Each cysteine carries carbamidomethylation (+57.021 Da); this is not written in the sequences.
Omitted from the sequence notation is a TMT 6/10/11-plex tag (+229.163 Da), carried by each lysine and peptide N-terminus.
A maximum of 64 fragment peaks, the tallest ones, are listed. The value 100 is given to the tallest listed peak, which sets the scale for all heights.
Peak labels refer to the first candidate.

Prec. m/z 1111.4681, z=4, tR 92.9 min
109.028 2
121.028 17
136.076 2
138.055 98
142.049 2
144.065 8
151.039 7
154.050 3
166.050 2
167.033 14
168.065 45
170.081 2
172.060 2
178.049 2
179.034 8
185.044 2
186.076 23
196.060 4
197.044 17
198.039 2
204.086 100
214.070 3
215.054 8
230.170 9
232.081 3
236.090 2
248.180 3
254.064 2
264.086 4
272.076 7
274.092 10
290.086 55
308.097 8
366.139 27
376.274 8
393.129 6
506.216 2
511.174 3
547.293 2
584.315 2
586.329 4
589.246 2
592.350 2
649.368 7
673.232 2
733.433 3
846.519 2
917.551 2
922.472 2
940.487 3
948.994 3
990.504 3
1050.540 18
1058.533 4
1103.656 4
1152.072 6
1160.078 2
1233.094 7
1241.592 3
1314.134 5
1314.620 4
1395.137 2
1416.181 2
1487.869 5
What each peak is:
m/z 376.274: y1 +K
m/z 592.350: y3 +SE
m/z 649.368: y4 +G
m/z 922.472: y6 +CI
m/z 138.055: HexNAc fragment
m/z 144.065: HexNAc fragment
m/z 168.065: HexNAc-2H2O
m/z 186.076: HexNAc-H2O
m/z 204.086: HexNAc
m/z 274.092: NeuAc-H2O
m/z 290.086: NeuGc-H2O
m/z 308.097: NeuGc
m/z 366.139: HexHexNAc
m/z 948.994: Y0++
m/z 1050.540: Y1++
m/z 1152.072: Y2++
m/z 1233.094: Y3++
m/z 1314.134: Y4++
m/z 1395.137: Y5++
m/z 230.170: intact tag
Candidates, best first: {"N[Glycan:HexNAc4Hex7NeuAc1NeuGc1]SSLCALCIGSEK isolated at M+1": "very likely, 90%"}
Formula: C169[13C]8H295N25[15N]2O98S2 | Calculated monoisotopic mass: 4440.8581 Da | Share of listed intensity explained: 72% | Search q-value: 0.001 | Protein's organism: Bos taurus | Observed mass: 4441.843 Da (M+1 peak) | Order taken from the database: N1-L7, C8-I9, S11-E12

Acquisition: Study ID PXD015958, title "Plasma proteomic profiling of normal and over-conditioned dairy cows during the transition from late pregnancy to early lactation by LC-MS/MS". The sample analysed here came from Bos taurus. Conditions of this sample: strain: Holstein; material: blood plasma. Proteolytic enzyme: trypsin. The data come from Q Exactive Plus.